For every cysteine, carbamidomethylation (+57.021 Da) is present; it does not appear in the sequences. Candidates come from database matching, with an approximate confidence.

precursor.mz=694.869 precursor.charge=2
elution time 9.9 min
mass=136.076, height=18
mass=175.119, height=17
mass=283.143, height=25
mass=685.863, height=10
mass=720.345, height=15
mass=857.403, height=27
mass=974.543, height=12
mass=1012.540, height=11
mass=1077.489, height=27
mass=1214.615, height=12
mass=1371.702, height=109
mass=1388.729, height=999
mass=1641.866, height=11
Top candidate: REELSNVLAAMR (strong)
Modifications: none
Calculated mass: 1387.7242 Da
Peak labels:
mass=136.076, height=18 ?
mass=175.119, height=17 y1
mass=283.143, height=25 ?
mass=685.863, height=10 precursor-H2O^2+
mass=720.345, height=15 ?
mass=857.403, height=27 ?
mass=974.543, height=12 y9
mass=1012.540, height=11 b9
mass=1077.489, height=27 ?
mass=1214.615, height=12 b11
mass=1371.702, height=109 ?
mass=1388.729, height=999 precursor
mass=1641.866, height=11 ?

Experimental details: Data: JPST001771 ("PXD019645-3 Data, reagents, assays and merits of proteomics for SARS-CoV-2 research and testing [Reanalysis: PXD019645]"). Sample conditions: material: cells. Digest: trypsin. The instrument in this experiment was Orbitrap Fusion Lumos.